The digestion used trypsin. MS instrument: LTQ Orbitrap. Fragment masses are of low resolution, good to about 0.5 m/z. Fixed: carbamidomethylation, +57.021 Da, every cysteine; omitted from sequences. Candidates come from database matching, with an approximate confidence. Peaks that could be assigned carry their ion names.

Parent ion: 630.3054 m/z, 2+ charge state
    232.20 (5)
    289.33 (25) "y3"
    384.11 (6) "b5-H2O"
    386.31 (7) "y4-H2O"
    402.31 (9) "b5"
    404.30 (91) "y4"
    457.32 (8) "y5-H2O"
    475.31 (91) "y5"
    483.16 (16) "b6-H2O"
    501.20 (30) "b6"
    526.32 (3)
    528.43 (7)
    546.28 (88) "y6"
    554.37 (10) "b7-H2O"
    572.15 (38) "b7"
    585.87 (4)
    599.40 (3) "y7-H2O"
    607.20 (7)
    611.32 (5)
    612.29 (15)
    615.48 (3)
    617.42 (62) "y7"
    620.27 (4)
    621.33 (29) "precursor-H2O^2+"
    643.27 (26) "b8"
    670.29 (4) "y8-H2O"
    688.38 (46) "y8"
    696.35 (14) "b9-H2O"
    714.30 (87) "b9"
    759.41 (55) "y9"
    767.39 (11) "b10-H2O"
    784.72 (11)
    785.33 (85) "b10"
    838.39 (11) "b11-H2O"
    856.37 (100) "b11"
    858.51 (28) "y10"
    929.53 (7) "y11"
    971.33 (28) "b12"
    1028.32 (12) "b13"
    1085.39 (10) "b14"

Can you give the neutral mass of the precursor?
The calculation (m/z − 1.00728) × 2 returns 1258.596 Da.

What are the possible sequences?
GSDAAVAAAAADGGR
Certainty: 0.99

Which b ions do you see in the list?
b5, b6, b7, b8, b9, b10, b11, b12, b13 and b14.